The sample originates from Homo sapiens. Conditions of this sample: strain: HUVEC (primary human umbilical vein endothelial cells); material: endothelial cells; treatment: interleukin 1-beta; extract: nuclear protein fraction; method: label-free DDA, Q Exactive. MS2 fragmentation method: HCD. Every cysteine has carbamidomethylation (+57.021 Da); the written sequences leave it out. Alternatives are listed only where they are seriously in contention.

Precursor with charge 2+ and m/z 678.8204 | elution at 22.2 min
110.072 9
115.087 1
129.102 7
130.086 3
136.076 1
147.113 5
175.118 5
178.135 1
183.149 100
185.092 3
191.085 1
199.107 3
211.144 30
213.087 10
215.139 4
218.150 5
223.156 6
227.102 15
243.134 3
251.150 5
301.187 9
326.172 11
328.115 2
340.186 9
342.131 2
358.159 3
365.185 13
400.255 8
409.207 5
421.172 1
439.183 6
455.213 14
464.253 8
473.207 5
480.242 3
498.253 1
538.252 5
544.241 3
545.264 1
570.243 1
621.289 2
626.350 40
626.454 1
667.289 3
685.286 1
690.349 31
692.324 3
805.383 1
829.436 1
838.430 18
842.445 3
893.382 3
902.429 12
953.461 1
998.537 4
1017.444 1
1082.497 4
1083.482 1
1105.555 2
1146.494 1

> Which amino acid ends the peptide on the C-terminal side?
K = lysine.

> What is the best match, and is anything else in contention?
PIEDPDPEVM[Oxidation]AK
Conf.: confident
Not ruled out: none close

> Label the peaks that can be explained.
129.10 is y1-18 | 130.09 is y1-17 | 147.11 is y1 | 183.15 is a2 | 185.09 is internal DP-28 | 199.11 is internal PE-28 | 211.14 is b2 | 213.09 is internal DP | 215.14 is internal IE-28 | 218.15 is y2 | 227.10 is internal PE | 243.13 is internal IE | 301.19 is y3-64 | 326.17 is internal PEV | 328.12 is internal DPD | 340.19 is b3 | 342.13 is internal EDP | 358.16 is internal IED | 365.19 is y3 | 400.26 is y4-64 | 439.18 is internal PDPE | 455.21 is b4 | 464.25 is y4 | 473.21 is internal PEVM[Oxidation] | 538.25 is internal PDPEV | 544.24 is internal PEVM[Oxidation]A | 621.29 is y11-18^2 | 626.35 is y6-64 | 667.29 is b6 | 685.29 is internal PDPEVM[Oxidation] | 690.35 is y6 | 838.43 is y8-64 | 893.38 is b8 | 902.43 is y8 | 953.46 is y9-64 | 1082.50 is y10-64 | 1146.49 is y10

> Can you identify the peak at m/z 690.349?
For m/z 690.349, the assignment is y6: the last 6 residues (PEVMAK), charge 1+.

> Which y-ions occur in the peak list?
y1, y2, y3, y4, y6, y8 and y10.

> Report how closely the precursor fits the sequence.
The m/z should be 678.8212 in theory, so the error is -1.2 ppm.

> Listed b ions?
b2, b3, b4, b6 and b8.